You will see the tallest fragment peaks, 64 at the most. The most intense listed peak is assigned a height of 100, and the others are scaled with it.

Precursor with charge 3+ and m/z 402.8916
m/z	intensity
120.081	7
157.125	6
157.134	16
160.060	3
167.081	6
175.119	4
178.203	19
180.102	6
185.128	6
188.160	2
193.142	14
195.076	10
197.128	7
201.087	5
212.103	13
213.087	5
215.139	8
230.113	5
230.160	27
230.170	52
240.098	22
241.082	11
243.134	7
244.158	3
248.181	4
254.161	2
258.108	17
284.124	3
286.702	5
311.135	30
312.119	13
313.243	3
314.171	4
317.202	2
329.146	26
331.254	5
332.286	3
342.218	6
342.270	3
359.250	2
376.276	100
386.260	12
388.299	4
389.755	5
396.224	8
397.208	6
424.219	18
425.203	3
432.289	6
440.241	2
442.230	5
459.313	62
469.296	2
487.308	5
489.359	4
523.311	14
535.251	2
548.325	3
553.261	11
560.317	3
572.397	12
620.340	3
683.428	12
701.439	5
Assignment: QEALELM(+15.99)K(+229.16), near certain
Modified residues: oxidation on M7 and a TMT 6/10/11-plex tag on K8 | Formula: C49[13C]4H92N11[15N]O17S | Calculated monoisotopic mass: 1205.6529 Da | Matched intensity: 59% | Source protein: Biotinidase (Btd, Q8CIF4) | Location: 57-64 | Organism: Mus musculus | Neutral mass: 1205.653 Da
Fragment annotation: a2 230.11; whole tag 230.17; b2-H2O 240.10; b2-NH3 241.08; b2 258.11; b3-H2O 311.14; b3-NH3 312.12; int. EAL 314.17; b3 329.15; y1-NH3 359.25; y1 376.28; b4-H2O 424.22; b4-NH3 425.20; b4 442.23; y2-CH4SO 459.31; y2 523.31; b5-H2O 553.26; y3-CH4SO 572.40; y4-CH4SO 701.44

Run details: Sample species: Mus musculus. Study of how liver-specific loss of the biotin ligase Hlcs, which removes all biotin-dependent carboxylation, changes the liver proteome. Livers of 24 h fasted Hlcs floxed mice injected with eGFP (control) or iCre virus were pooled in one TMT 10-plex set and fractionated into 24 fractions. Conditions of this sample: run type: fraction series; material: liver; genotype: Hlcs floxed; time: 24 h fasted; tmt mix: eGFP-injected control and iCre-injected Hlcs liver knockout; fraction: 9. Digestion: trypsin. Instrument: Orbitrap Fusion Lumos (fragmentation by HCD).